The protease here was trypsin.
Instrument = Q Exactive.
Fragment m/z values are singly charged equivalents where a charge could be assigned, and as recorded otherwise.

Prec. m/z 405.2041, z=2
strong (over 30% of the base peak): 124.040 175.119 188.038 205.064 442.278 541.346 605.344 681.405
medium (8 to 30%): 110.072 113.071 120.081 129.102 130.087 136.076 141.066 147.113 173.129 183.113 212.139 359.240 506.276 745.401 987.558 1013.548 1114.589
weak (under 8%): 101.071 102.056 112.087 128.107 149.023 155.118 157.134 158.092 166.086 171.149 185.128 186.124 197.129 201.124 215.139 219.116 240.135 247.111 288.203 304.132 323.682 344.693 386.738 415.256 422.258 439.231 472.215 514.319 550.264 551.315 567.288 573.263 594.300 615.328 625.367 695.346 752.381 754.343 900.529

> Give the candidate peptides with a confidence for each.
* GM[+15.9949]VM[+15.9949]ALR: near certain

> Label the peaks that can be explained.
imm(R-NH3) (112.087); b2-CH4SO (141.066); y1-NH3 (158.092); y1 (175.119); b2 (205.064); b3-CH4SO (240.135); y2 (288.203); b3 (304.132); y3 (359.240); y4-CH4SO (442.278); y4 (506.276); y5-CH4SO (541.346); y5 (605.344); y6 (752.381)

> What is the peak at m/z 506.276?
Assignment for m/z 506.276: y4, i.e. the last 4 residues (MALR), charge 1+.

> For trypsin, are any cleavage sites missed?
No missed cleavages.

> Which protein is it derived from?
Acetyl-CoA carboxylase, putative (Tb08.10K10.720, Q57YR7), residues 480 to 486.

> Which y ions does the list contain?
y1, y2, y3, y4, y5 and y6.